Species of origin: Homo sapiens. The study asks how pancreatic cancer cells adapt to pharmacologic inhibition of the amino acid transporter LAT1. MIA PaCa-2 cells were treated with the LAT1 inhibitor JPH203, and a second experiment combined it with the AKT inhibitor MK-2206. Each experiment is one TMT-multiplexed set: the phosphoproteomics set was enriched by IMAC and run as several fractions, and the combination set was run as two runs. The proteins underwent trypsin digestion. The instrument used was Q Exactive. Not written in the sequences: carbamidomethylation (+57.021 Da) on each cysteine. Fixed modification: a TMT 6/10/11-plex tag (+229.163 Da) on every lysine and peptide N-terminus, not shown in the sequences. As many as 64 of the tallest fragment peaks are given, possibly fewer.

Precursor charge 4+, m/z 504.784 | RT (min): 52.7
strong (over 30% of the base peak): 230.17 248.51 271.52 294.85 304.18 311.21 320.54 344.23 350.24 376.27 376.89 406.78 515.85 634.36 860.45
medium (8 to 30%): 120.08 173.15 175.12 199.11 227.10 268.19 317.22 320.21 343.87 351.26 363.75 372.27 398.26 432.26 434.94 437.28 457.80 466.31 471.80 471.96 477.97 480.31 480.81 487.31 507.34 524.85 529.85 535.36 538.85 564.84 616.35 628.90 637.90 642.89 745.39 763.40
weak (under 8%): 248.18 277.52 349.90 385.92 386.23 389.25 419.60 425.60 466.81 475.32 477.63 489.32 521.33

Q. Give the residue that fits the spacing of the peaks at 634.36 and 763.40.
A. A gap of 129.04 fits glutamate (E), residue mass 129.04.

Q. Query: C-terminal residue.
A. Lysine, K.

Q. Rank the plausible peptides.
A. KRS[Phospho]FVPEEEK
Chance of being right: 99%
Other possibilities: none in contention

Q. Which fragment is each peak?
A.
immonium F: 120.08
whole tag: 230.17
b2^3+: 248.51
b3^3+: 304.18
b2-17^2+: 363.75
b2^2+: 372.27
y1: 376.27
b5^3+: 386.23
b3-98^2+: 406.78
b4-98^2+: 480.31
y2-18: 487.31
b5-98^2+: 529.85
y3-18: 616.35
y3: 634.36
b7-98^2+: 642.89
y4-18: 745.39
y4: 763.40
y5: 860.45